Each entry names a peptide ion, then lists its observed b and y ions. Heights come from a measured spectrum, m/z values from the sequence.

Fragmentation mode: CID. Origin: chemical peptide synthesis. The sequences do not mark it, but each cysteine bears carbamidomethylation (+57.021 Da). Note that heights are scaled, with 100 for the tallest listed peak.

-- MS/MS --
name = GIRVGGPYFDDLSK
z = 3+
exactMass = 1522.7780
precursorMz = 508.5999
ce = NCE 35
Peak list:
{171.113, 3} = b(2)+;{234.145, 3} = y(2)+;{270.666, 2} = b(6)++;{319.193, 19} = b(7)++;{327.214, 3} = b(3)+;{347.229, 7} = y(3)+;{362.679, 34} = y(6)++;{400.724, 43} = b(8)++;{426.282, 7} = b(4)+;{444.211, 5} = y(7)++;
{462.256, 17} = y(4)+;{474.259, 31} = b(9)++;{483.304, 22} = b(5)+;{492.737, 31} = y(8)++;{521.248, 9} = y(9)++;{531.772, 9} = b(10)++;{540.325, 33} = b(6)+;{549.759, 5} = y(10)++;{577.283, 53} = y(5)+;{589.285, 7} = b(11)++;
{599.293, 5} = y(11)++;{637.378, 3} = b(7)+;{645.828, 12} = b(12)++;{677.344, 55} = y(12)++;{689.344, 19} = b(13)++;{724.351, 100} = y(6)+;{733.886, 16} = y(13)++;{800.441, 21} = b(8)+;{887.415, 21} = y(7)+

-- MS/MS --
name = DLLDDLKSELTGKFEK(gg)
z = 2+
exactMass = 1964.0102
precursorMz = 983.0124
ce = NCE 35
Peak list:
{342.202, 4} = b(3)+;{390.198, 6} = y(2)+;{457.229, 12} = b(4)+;{537.267, 29} = y(3)+;{571.801, 4} = b(10)++;{572.256, 18} = b(5)+;{622.324, 3} = b(11)++;{640.846, 12} = y(10)++;{665.362, 15} = y(4)+;{685.340, 24} = b(6)+;
{697.388, 22} = y(11)++;{714.883, 2} = b(13)++;{722.383, 47} = y(5)+;{754.901, 29} = y(12)++;{788.417, 6} = b(14)++;{812.415, 20} = y(13)++;{813.435, 7} = b(7)+;{823.431, 46} = y(6)+;{852.938, 16} = b(15)++;{868.957, 52} = y(14)++;
{900.467, 16} = b(8)+;{925.499, 100} = y(15)++;{936.515, 35} = y(7)+;{1029.510, 16} = b(9)+;{1065.557, 16} = y(8)+;{1142.594, 19} = b(10)+;{1152.589, 69} = y(9)+;{1243.642, 13} = b(11)+;{1280.684, 31} = y(10)+;{1300.663, 5} = b(12)+;
{1393.769, 19} = y(11)+;{1428.758, 33} = b(13)+;{1508.796, 6} = y(12)+;{1575.826, 11} = b(14)+;{1623.822, 4} = y(13)+;{1704.869, 20} = b(15)+;{1736.906, 1} = y(14)+

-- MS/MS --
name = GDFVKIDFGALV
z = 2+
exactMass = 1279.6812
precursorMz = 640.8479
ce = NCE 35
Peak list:
{231.170, 8} = y(2)+;{359.229, 3} = y(4)+;{419.193, 3} = b(4)+;{481.289, 1} = y(9)++;{490.248, 1} = b(9)++;{506.297, 10} = y(5)+;{525.766, 40} = b(10)++;{547.287, 10} = b(5)+;{554.824, 8} = y(10)++;{582.308, 100} = b(11)++;
{612.337, 15} = y(11)++;{621.324, 4} = y(6)+;{660.372, 10} = b(6)+;{734.408, 3} = y(7)+;{775.398, 7} = b(7)+;{862.503, 5} = y(8)+;{922.467, 8} = b(8)+;{979.488, 3} = b(9)+;{1050.526, 71} = b(10)+;{1163.609, 5} = b(11)+

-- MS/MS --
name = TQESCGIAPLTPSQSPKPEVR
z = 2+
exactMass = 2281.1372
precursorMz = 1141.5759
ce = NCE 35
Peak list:
{359.156, 1} = b(3)+;{500.283, 10} = y(4)+;{606.219, 1} = b(5)+;{613.330, 2} = y(11)++;{628.378, 2} = y(5)+;{718.399, 4} = y(13)++;{725.430, 13} = y(6)+;{753.917, 2} = y(14)++;{776.324, 5} = b(7)+;{812.462, 14} = y(7)+;
{838.970, 2} = y(16)++;{847.361, 9} = b(8)+;{918.985, 3} = y(17)++;{940.521, 2} = y(8)+;{962.501, 9} = y(18)++;{1027.023, 3} = y(19)++;{1027.553, 7} = y(9)+;{1057.498, 5} = b(10)+;{1124.606, 72} = y(10)+;{1158.546, 5} = b(11)+;
{1225.654, 23} = y(11)+;{1338.738, 3} = y(12)+;{1435.790, 100} = y(13)+;{1470.689, 2} = b(14)+;{1506.828, 41} = y(14)+;{1557.721, 3} = b(15)+;{1619.911, 2} = y(15)+;{1676.933, 4} = y(16)+;{1782.869, 2} = b(17)+;{1836.964, 1} = y(17)+

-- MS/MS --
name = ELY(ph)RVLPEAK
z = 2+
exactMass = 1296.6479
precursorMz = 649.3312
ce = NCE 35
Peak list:
{218.150, 25} = y(2)+;{243.134, 3} = b(2)+;{328.703, 3} = y(6)++;{347.193, 3} = y(3)+;{444.245, 100} = y(4)+;{486.164, 1} = b(3)+;{528.268, 14} = y(8)++;{540.760, 2} = b(8)++;{557.329, 11} = y(5)+;{576.278, 6} = b(9)++;
{584.810, 10} = y(9)++;{656.398, 2} = y(6)+;{741.333, 6} = b(5)+;{812.499, 1} = y(7)+;{854.417, 19} = b(6)+;{951.470, 2} = b(7)+;{1055.529, 14} = y(8)+;{1080.513, 9} = b(8)+;{1151.550, 8} = b(9)+

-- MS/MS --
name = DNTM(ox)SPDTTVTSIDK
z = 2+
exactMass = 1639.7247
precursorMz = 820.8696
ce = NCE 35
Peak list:
{262.140, 6} = y(2)+;{331.125, 5} = b(3)+;{375.224, 8} = y(3)+;{462.256, 22} = y(4)+;{478.160, 13} = b(4)+;{563.304, 44} = y(5)+;{565.192, 25} = b(5)+;{655.811, 8} = y(12)++;{662.245, 12} = b(6)+;{706.335, 54} = y(13)++;
{763.420, 18} = y(7)+;{777.272, 3} = b(7)+;{864.467, 6} = y(8)+;{878.320, 4} = b(8)+;{979.367, 6} = b(9)+;{1076.547, 100} = y(10)+;{1078.436, 20} = b(10)+;{1163.579, 81} = y(11)+;{1179.483, 9} = b(11)+;{1266.515, 5} = b(12)+;
{1310.614, 16} = y(12)+;{1379.599, 8} = b(13)+;{1411.662, 3} = y(13)+;{1494.626, 4} = b(14)+